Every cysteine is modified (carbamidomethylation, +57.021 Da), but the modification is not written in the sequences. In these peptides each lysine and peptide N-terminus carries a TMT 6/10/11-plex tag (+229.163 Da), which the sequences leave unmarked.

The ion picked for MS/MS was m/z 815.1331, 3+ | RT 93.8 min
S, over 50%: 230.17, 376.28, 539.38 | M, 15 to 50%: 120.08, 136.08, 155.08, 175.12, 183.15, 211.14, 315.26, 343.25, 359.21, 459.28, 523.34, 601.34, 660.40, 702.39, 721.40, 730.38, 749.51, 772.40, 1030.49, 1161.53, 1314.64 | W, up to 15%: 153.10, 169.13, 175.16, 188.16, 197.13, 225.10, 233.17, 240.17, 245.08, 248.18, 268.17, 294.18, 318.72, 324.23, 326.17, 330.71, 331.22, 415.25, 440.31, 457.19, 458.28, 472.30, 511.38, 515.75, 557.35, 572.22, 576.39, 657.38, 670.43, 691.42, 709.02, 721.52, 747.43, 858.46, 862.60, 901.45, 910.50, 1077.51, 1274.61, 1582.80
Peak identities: 175.12 [y1], 721.40 [y6], 858.46 [y7], 1314.64 [y11], 343.25 [b1], 440.31 [b2], 539.38 [b3], 749.51 [b5], 862.60 [b6], 315.26 [a1], 511.38 [a3], 721.52 [a5], 268.17 [int(LPG)], 294.18 [int(PVP)], 324.23 [int(PIL)], 457.19 [int(PMNN)], 136.08 [immonium Y], 230.17 [cleaved tag]
Proposed sequence: IPVPILPGLPMNNHGNYIVR
Estimated confidence: good, 90%
Also possible: none found
Modified residues: only the fixed ones; Mass error: +0.1 ppm; Matched intensity: 36%; Cleavages seen: 9 of 19; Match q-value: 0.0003; Source protein: Electron transfer flavoprotein-ubiquinone oxidoreductase, mitochondrial (Etfdh, Q921G7); Location: 155-174; Organism: Mus musculus; Neutral mass: 2442.377 Da
Probably co-isolated: TQPTDEEMLFIYSHFK, charge 3, m/z 815.42; its peaks: 376.28 [y1], 459.28 [b2], 523.34 [y2], 657.38 [b4], 660.40 [y3], 747.43 [y4], 772.40 [b5], 901.45 [b6], 910.50 [y5], 1030.49 [b7], 1161.53 [b8], 1274.61 [b9]

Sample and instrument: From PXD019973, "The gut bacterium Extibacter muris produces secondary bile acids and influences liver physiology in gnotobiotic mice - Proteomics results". Sample organism: Mus musculus. The protease here was trypsin. Measured on Q Exactive HF.